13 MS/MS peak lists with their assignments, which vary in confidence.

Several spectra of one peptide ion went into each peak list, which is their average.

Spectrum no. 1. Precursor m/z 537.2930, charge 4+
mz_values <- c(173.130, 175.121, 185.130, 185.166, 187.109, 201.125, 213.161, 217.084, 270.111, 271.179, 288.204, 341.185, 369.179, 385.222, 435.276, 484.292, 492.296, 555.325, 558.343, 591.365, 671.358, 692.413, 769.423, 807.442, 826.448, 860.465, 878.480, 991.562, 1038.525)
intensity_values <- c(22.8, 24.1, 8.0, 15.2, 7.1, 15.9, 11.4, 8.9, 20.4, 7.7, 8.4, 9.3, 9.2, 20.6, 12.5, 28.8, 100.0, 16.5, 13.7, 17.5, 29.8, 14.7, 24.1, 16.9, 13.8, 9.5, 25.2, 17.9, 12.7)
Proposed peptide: RIDVADVGETVLADTVGFIR [99%]
Modifications: none; Protein match: GTPase HflX (hflX, P25519)
Peak assignments:
173.13	int. TV-CO
175.12	y1
185.13	int. LA
185.17	int. VL-CO
201.13	int. TV
213.16	int. VL
217.08	int. DT
271.18	y2-NH3
288.20	y2
385.22	b3
435.28	y3
484.29	b4
492.30	y4
555.33	b5
591.37	y5
692.41	y6
769.42	b7
807.44	y7
826.45	b8
860.47	y8-H2O
878.48	y8
991.56	y9
1038.53	b10-H2O

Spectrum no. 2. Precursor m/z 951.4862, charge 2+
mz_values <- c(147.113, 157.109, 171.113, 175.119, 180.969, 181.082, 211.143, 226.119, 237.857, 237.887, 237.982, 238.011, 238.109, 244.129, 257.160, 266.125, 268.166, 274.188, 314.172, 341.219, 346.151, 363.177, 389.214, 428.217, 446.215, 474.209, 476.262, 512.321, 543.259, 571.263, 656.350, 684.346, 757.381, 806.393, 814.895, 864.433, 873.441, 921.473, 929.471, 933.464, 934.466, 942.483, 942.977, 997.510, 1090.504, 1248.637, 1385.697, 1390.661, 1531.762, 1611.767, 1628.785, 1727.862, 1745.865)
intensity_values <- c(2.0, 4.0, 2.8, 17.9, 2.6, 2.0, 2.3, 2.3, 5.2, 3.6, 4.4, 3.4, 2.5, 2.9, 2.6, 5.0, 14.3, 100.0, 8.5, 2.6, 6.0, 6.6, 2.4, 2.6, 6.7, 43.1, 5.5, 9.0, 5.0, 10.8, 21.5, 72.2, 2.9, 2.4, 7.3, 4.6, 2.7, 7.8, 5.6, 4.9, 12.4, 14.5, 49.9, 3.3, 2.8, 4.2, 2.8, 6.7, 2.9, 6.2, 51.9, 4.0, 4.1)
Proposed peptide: RLIEATQFSMAHQDVR [99%]
Modifications: none; Protein match: Beta sliding clamp (dnaN, P0A988)
Peak assignments:
157.11	y1-H2O
175.12	y1
257.16	y2-NH3
266.13	int. HQ
274.19	y2
314.17	int. IEA
389.21	y3
512.32	b4
684.35	b12-H2O^2
757.38	b13^2
806.39	b14-NH3^2
814.90	b14^2
864.43	b15^2
873.44	y15^2
942.48	precursor-H2O^2
942.98	precursor-NH3^2
1090.50	y9
1248.64	b11
1385.70	b12
1390.66	y12
1611.77	b14-NH3
1628.79	b14
1727.86	b15
1745.87	y15

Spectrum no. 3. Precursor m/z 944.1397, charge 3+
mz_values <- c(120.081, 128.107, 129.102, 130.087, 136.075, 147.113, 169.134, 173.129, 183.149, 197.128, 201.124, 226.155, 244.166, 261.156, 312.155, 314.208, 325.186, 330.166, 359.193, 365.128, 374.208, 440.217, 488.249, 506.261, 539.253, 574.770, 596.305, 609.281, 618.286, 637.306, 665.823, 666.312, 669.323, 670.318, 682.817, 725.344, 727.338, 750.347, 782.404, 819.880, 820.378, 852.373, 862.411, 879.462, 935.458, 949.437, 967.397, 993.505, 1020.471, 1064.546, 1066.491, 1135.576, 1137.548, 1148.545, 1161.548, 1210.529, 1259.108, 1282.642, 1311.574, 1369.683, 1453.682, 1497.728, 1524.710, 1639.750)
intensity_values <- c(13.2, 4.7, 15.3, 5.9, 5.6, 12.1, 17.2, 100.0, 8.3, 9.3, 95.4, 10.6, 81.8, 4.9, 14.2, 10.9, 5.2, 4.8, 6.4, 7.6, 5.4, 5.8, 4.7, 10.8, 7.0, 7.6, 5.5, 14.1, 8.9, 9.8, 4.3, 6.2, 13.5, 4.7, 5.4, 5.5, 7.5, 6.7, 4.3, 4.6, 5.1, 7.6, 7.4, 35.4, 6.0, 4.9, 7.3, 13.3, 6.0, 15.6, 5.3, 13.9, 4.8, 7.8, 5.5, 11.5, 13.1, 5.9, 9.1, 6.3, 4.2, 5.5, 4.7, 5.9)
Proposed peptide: SILPVDQGVEHSAGASFAANPLYFDPK [99%]
Modifications: none; Protein match: Fructose-bisphosphate aldolase class 1 (fbaB, P0A991)
Peak assignments:
120.08	immonium F
129.10	y1-H2O
130.09	y1-NH3
136.08	immonium Y
147.11	y1
169.13	int. PV-CO
173.13	a2
197.13	int. PV
201.12	b2
226.16	y2-H2O
244.17	y2
312.16	int. PVD
314.21	b3
325.19	int. NPL
359.19	y3
374.21	int. PLY
440.22	int. PVDQ
488.25	y4-H2O
506.26	y4
539.25	int. LYFD
596.31	int. PVDQGV
669.32	y5
670.32	y5 iso1
782.40	y6
879.46	y7
993.51	y8
1064.55	y9
1135.58	y10
1259.11	y24^2
1282.64	y11
1369.68	y12
1497.73	y14

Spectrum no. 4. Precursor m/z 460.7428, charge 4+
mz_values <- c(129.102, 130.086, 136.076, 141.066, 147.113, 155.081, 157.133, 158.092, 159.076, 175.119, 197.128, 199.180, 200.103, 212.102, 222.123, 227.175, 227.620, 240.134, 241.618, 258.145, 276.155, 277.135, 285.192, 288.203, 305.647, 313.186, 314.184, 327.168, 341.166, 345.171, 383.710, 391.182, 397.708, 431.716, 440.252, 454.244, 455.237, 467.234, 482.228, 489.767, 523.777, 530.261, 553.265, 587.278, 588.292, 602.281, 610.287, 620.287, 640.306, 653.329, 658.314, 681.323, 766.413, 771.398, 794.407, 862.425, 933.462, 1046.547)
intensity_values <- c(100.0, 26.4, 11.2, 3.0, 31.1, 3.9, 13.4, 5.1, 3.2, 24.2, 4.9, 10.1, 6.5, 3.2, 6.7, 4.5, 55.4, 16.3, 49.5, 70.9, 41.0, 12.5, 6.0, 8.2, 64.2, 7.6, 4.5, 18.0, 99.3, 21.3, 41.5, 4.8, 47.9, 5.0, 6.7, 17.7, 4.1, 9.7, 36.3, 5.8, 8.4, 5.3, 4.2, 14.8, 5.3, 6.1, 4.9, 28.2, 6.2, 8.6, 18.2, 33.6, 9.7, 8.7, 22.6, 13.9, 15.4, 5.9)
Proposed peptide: RMGHAGAIIAGGKGTADEK [99%]
Modifications: none; Protein match: Succinate--CoA ligase [ADP-forming] subunit alpha (sucD, P0AGE9)
Peak assignments:
129.10	y1-H2O
130.09	y1-NH3
141.07	int. GT-H2O
147.11	y1
159.08	int. GT
199.18	int. II-CO
200.10	int. AGA
227.18	int. II
241.62	b4^2
258.15	y2-H2O
276.16	y2
277.14	b5^2
305.65	b6^2
313.19	int. AGAI
314.18	int. AGGK
341.17	b7^2
345.17	b3
391.18	y3
397.71	b8^2
431.72	y9^2
467.23	y10^2
482.23	b4
489.77	b10^2
523.78	y11^2
553.27	b5
602.28	y6-H2O
610.29	b6
620.29	y6
653.33	a7
681.32	b7
766.41	a8
794.41	b8
862.43	y9
933.46	y10
1046.55	y11

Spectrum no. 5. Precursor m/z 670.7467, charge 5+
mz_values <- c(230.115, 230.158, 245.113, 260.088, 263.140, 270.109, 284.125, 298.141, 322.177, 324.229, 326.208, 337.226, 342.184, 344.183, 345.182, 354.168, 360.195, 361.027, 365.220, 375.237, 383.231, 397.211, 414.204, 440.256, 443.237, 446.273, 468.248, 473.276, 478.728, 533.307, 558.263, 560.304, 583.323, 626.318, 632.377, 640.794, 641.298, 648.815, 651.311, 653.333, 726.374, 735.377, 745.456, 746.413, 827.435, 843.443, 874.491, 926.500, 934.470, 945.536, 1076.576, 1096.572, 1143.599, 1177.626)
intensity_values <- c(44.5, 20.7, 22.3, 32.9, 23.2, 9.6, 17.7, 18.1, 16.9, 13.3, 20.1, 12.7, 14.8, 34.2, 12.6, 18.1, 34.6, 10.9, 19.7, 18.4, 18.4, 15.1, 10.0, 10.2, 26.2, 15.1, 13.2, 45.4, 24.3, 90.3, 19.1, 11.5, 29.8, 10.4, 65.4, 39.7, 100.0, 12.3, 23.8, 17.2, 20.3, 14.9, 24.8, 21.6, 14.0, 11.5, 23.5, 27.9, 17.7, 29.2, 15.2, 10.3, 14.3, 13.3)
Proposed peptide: SLIEDSVGKVDVGSTLVESAGETMAEIVSAVTR [90%]
Modifications: none; Protein match: Methyl-accepting chemotaxis protein I (tsr, P02942)
Peak assignments:
345.18	int. VGST
375.24	y3
443.24	b4
446.27	y4
473.28	y9^2
533.31	y5
558.26	b5
632.38	y6
653.33	y32^5
726.37	b7-H2O
735.38	b15-H2O^2
745.46	y7
874.49	y8
945.54	y9
1076.58	y10
1143.60	b11
1177.63	y11

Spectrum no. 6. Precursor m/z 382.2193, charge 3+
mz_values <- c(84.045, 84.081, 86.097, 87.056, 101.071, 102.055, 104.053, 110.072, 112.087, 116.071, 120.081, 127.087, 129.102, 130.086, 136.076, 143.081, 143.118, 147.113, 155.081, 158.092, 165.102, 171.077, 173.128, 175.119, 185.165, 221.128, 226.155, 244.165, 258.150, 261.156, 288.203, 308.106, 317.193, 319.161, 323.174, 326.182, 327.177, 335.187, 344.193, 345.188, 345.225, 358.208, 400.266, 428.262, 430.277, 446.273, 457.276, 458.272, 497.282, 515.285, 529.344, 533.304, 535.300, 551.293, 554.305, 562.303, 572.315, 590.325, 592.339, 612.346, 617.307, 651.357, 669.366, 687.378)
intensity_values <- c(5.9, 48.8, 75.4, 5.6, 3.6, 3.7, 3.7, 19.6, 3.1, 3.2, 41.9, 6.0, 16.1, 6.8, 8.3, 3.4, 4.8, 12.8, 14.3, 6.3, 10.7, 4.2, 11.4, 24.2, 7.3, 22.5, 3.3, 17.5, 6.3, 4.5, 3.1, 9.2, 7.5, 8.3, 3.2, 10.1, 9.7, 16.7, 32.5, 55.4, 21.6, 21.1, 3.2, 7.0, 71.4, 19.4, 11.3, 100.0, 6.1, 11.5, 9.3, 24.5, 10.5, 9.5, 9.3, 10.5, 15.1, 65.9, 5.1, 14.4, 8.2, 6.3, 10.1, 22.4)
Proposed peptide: RTSLPGSTGLR [99%]
Modifications: none; Protein match: Aerobic glycerol-3-phosphate dehydrogenase (glpD, P13035)
Peak assignments:
86.10	immonium L/I
112.09	immonium R-NH3
127.09	int. PG-CO
155.08	int. PG
158.09	y1-NH3
175.12	y1
221.13	b4-NH3^2
288.20	y2
317.19	a3
327.18	b3-H2O
335.19	y7-H2O^2
344.19	y7^2
345.19	b3
345.23	y3
428.26	y4-H2O
430.28	a4
446.27	y4
458.27	b4
533.30	y5
572.32	y6-H2O
590.33	y6
612.35	b6
669.37	y7-H2O
687.38	y7

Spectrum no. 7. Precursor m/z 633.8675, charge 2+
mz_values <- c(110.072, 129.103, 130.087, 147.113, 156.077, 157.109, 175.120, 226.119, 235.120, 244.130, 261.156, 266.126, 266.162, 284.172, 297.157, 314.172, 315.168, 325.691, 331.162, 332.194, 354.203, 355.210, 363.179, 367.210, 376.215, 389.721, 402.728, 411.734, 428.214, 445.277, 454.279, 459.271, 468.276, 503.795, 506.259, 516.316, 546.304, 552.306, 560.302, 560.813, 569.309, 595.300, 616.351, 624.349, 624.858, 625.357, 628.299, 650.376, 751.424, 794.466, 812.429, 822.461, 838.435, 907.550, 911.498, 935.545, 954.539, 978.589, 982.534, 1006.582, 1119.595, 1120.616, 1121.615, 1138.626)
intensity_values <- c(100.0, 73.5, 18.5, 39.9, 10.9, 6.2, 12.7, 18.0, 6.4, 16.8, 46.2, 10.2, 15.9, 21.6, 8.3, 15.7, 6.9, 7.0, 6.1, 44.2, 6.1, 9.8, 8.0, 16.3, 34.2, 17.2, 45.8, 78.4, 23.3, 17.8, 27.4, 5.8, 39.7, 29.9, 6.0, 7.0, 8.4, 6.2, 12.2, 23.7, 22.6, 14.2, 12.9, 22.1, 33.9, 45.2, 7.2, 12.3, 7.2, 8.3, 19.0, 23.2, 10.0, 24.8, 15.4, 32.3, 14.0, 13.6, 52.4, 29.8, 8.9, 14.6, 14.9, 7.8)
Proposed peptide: RLGVSHTAIANK [99%]
Modifications: none; Protein match: HTH-type transcriptional regulatory protein TyrR (tyrR, P07604)
Peak assignments:
110.07	immonium H
129.10	y1-H2O
130.09	y1-NH3
147.11	y1
244.13	y2-NH3
261.16	y2
315.17	y3-NH3
325.69	b6^2
332.19	y3
367.21	b7-H2O^2
376.22	b7^2
402.73	b8-H2O^2
411.73	b8^2
445.28	y4
459.27	b9-H2O^2
468.28	b9^2
503.80	b10^2
516.32	y5
552.31	b11-NH3^2
560.81	b11^2
625.36	precursor-NH3^2
650.38	b6
751.42	b7
794.47	a8
822.46	b8
907.55	a9
935.55	b9
978.59	a10
1006.58	b10
1120.62	b11
1121.62	b11 iso1

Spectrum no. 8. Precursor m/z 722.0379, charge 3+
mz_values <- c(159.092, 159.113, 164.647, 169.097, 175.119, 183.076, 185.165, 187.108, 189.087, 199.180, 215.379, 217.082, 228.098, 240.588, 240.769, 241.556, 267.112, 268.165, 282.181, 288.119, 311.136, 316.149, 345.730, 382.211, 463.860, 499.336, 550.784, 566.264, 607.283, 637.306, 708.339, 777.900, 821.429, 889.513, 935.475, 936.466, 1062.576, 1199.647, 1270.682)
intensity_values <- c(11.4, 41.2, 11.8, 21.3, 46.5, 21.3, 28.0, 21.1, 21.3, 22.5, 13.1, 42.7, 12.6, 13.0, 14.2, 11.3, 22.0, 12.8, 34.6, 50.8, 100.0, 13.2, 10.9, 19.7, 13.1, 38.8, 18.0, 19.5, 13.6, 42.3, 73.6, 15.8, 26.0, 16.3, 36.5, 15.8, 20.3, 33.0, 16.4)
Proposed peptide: SEALTAGNTGLTLNIAANYGGR [90%]
Modifications: none; Protein match: Ditrans,polycis-undecaprenyl-diphosphate synthase ((2E,6E)-farnesyl-diphosphate specific) (ispU, P60472)
Peak assignments:
175.12	y1
189.09	a2
217.08	b2
288.12	b3
566.26	y5
637.31	y6
708.34	y7
821.43	y8
935.48	y9
936.47	y9 iso1

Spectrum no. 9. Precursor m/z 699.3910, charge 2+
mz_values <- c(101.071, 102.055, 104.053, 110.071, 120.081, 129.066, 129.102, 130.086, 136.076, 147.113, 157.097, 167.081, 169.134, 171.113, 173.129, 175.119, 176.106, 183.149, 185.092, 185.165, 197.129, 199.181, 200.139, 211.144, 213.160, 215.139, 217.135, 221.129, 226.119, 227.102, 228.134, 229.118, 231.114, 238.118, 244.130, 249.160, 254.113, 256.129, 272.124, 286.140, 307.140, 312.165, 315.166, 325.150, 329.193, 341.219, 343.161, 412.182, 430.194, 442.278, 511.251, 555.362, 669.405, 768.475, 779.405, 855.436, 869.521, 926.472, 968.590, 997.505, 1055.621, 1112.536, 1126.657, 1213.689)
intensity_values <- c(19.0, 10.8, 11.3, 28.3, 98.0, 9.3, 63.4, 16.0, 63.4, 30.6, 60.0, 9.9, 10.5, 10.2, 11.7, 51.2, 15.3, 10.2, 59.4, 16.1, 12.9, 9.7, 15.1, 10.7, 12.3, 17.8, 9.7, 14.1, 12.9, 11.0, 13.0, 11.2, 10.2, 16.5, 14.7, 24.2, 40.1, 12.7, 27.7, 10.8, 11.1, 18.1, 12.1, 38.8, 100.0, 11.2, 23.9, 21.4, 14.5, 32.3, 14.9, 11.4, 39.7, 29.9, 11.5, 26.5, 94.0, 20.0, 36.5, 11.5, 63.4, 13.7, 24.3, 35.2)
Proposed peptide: SPSASVTVNLLPGR [99%]
Modifications: none; Protein match: Flagellar M-ring protein (fliF, P25798)
Peak assignments:
157.10	a2
167.08	b2-H2O
175.12	y1
183.15	int. LP-CO
185.09	b2
200.14	int. NL-CO
211.14	int. LP
228.13	int. NL
238.12	int. PSA-H2O
244.13	a3
254.11	b3-H2O
256.13	int. PSA
272.12	b3
312.17	y3-NH3
315.17	a4
325.15	b4-H2O
329.19	y3
341.22	int. NLL
343.16	b4
412.18	b5-H2O
430.19	b5
442.28	y4
511.25	b6-H2O
555.36	y5
669.41	y6
768.48	y7
869.52	y8
968.59	y9
1055.62	y10
1126.66	y11
1213.69	y12

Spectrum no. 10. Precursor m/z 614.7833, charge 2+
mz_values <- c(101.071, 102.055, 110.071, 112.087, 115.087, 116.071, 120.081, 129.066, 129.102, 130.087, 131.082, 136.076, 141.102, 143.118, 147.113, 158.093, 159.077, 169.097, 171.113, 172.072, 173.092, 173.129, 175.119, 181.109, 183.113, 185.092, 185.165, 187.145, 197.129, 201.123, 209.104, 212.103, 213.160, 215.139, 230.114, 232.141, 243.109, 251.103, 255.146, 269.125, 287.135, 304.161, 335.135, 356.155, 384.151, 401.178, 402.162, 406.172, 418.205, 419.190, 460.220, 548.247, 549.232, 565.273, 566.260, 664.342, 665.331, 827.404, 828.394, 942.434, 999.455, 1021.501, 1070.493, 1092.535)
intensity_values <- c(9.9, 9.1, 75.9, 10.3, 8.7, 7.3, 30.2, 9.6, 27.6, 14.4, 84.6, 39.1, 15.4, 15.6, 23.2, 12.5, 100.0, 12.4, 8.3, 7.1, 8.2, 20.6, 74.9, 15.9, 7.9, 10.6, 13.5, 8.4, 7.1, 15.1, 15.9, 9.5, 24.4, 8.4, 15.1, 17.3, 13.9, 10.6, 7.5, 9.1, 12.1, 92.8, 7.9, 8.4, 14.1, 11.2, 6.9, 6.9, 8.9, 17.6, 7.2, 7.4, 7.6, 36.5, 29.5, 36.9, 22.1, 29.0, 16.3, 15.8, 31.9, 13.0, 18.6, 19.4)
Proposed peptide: SAAGN(+0.98)YVFNER [70%]; SAAGNYVFN(+0.98)ER [30%]
The fragments leave the site open.
Protein match: Oxygen-insensitive NAD(P)H nitroreductase (nfsB, P38489)
Peak assignments (top candidate):
101.07	int. AG-CO
102.06	immonium E
112.09	immonium R-NH3
120.08	immonium F
129.07	int. AG
131.08	a2
136.08	immonium Y
158.09	y1-NH3
159.08	b2
175.12	y1
212.10	b3-H2O
230.11	b3
269.13	b4-H2O
287.14	b4
304.16	y2
384.15	b5-H2O
401.18	y3-NH3
402.16	b5
418.21	y3
548.25	y4-NH3
565.27	y4
664.34	y5
827.40	y6
828.39	y6 iso1
942.43	y7
999.46	y8
1070.49	y9

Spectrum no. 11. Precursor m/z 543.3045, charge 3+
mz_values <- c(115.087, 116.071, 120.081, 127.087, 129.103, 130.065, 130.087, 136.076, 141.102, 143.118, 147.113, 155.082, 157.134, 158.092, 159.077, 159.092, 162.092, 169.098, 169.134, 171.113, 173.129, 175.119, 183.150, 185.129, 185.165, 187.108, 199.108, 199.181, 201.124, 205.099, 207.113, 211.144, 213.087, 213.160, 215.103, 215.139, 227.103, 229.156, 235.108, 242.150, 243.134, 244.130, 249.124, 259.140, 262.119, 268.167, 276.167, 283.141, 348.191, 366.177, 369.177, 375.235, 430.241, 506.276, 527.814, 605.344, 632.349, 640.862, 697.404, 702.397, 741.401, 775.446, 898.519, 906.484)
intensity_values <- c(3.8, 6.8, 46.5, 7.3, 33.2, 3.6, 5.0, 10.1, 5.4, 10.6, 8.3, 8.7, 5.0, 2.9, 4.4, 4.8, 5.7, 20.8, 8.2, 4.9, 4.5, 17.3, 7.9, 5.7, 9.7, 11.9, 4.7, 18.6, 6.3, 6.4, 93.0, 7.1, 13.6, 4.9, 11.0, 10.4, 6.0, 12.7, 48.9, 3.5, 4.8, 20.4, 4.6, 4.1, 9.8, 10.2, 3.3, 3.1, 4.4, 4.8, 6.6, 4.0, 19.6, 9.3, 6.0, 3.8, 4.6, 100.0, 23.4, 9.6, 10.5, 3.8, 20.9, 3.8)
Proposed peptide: SFIPERPVPVMVTR [99%]
Modifications: none; Protein match: Probable cyclic di-GMP phosphodiesterase PdeK (pdeK, P37649)
Peak assignments:
120.08	immonium F
158.09	y1-NH3
173.13	int. VT-CO
175.12	y1
183.15	int. IP-CO
199.11	int. PE-CO
201.12	int. VT
207.11	a2
211.14	int. IP
227.10	int. PE
235.11	b2
259.14	y2-NH3
276.17	y2
348.19	b3
375.24	y3
506.28	y4
527.81	y9^2
605.34	y5
632.35	y11-NH3^2
640.86	y11^2
697.40	y12^2
702.40	y6
898.52	y8

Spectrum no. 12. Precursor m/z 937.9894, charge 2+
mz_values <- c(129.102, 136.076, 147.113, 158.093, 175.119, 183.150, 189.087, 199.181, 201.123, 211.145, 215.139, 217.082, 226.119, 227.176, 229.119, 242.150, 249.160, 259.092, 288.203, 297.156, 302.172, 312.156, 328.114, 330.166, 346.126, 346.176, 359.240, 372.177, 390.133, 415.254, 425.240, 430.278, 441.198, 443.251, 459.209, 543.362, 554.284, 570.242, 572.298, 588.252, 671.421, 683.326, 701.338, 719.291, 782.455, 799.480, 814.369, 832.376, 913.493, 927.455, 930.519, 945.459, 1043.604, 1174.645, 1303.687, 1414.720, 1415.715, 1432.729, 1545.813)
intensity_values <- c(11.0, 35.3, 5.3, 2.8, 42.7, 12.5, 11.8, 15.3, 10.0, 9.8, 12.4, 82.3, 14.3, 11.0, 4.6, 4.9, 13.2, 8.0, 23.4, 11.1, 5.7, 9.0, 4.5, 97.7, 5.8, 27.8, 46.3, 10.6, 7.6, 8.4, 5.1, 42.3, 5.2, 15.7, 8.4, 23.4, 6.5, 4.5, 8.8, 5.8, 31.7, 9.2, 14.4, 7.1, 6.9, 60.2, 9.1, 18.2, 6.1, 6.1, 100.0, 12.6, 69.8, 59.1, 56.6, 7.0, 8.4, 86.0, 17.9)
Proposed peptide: SELIEEMLMQQLAALR [99%]
Modifications: none; Protein match: Uncharacterized protein YbfE (ybfE, P0AAU7)
Peak assignments:
158.09	y1-NH3
175.12	y1
189.09	a2
199.18	int. LI-CO
217.08	b2
227.18	int. LI
242.15	int. QL
259.09	int. EE
288.20	y2
302.17	a3
312.16	b3-H2O
330.17	b3
359.24	y3
372.18	int. IEE
390.13	int. EEM
415.25	a4
425.24	b4-H2O
430.28	y4
443.25	b4
543.36	y5
554.28	b5-H2O
572.30	b5
671.42	y6
683.33	b6-H2O
701.34	b6
782.46	y7-NH3
799.48	y7
814.37	b7-H2O
832.38	b7
913.49	y8-NH3
927.46	b8-H2O
930.52	y8
945.46	b8
1043.60	y9
1174.65	y10
1303.69	y11
1414.72	y12-H2O
1415.72	y12-NH3
1432.73	y12
1545.81	y13

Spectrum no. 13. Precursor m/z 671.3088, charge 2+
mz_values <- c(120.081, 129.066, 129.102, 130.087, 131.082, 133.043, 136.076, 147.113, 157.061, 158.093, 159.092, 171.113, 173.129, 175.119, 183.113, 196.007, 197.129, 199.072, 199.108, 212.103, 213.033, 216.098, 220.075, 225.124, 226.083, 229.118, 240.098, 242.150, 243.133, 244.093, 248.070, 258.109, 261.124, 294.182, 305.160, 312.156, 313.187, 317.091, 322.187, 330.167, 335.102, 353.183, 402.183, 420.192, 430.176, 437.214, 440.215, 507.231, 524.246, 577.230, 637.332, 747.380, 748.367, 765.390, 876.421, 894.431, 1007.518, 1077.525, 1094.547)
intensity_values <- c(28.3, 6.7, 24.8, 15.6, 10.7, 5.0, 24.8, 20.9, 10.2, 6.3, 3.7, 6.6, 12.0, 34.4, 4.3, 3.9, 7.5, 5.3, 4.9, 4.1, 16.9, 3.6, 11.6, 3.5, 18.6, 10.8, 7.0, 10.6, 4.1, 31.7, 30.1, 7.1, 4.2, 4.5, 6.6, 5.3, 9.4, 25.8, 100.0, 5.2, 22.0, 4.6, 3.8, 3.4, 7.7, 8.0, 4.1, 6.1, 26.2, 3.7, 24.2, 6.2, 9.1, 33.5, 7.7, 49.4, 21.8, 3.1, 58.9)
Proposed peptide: SC(+57.02)SLEQISDFR [99%]
Modifications: carbamidomethylation on C2; Protein match: Right origin-binding protein (rob, P0ACI0)
Peak assignments:
120.08	immonium F
133.04	immonium C(cam)
158.09	y1-NH3
175.12	y1
220.08	a2
225.12	int. LE-H2O
240.10	int. EQ-H2O
242.15	int. QI
243.13	int. LE
248.07	b2
258.11	int. EQ
305.16	y2-NH3
312.16	int. SLE-H2O
317.09	b3-H2O
322.19	y2
330.17	int. SLE
335.10	b3
420.19	y3-NH3
430.18	b4-H2O
437.21	y3
524.25	y4
577.23	b5
637.33	y5
747.38	y6-H2O
748.37	y6-NH3
765.39	y6
876.42	y7-H2O
894.43	y7
1007.52	y8
1077.53	y9-NH3
1094.55	y9

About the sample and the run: Material from Escherichia coli was analysed. Fragmentation was done with HCD.